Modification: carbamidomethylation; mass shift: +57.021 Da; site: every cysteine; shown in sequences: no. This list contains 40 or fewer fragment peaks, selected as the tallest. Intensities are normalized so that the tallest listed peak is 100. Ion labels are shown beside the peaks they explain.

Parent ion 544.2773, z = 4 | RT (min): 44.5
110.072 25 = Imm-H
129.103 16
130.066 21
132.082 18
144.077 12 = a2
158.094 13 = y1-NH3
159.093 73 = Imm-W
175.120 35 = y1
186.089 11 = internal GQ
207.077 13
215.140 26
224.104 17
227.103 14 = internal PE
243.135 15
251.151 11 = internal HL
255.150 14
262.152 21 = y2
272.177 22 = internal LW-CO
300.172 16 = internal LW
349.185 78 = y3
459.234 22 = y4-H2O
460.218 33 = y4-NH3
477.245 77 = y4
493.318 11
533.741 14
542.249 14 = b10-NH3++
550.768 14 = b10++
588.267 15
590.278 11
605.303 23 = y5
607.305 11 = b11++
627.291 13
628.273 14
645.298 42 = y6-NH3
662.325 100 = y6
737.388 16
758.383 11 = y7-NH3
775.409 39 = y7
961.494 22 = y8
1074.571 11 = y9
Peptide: NGPEEVSHLHLWIGQQSSR
Estimated confidence: almost certain, 99%
Alternative assignments: nothing close
PTMs: none
Chemical formula: C94H144N30O30
Theoretical neutral mass: 2173.0665 Da
Protein match: Macrophage-capping protein (CAPG, P40121)
Position in protein: 53-71
Species: Homo sapiens
Observed mass: 2173.080 Da

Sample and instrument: The sample was taken from Homo sapiens. Fragmentation was carried out by HCD.